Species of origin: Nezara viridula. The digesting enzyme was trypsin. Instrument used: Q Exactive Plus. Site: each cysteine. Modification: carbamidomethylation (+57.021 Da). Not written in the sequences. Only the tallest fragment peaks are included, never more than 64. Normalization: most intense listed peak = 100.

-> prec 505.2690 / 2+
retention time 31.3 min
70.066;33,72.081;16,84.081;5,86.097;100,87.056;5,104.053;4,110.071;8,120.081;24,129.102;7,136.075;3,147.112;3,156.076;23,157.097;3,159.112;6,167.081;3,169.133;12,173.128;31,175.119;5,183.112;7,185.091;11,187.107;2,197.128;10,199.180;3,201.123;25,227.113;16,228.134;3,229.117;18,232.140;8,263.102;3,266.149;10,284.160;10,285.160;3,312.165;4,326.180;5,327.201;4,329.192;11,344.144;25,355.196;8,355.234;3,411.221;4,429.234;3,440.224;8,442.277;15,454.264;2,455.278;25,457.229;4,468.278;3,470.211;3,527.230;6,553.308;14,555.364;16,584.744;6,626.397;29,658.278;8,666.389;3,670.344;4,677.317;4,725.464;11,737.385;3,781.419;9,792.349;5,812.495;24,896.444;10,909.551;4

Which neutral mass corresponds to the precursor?
Taking the proton mass 1.00728 off the m/z and then multiplying by 2 gives 1008.523 Da.

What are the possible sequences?
IDDILNVAH
P(correct): 99%

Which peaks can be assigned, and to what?
156.076 (y1); 227.113 (y2); 326.180 (y3); 440.224 (y4); 553.308 (y5); 666.389 (y6); 781.419 (y7); 896.444 (y8); 229.117 (b2); 344.144 (b3); 457.229 (b4); 201.123 (a2); 429.234 (a4); 228.134 (int LN); 327.201 (int LNV); 72.081 (immonium V); 86.097 (immonium L/I); 87.056 (immonium N); 110.071 (immonium H)
Further peaks fit a co-eluting peptide: VPSVAILPGR (2+, m/z 504.81): 175.119 (y1); 197.128 (b2); 232.140 (y2); 284.160 (b3); 329.192 (y3); 442.277 (y4); 454.264 (b5); 626.397 (y6); 725.464 (y7); 812.495 (y8); 909.551 (y9)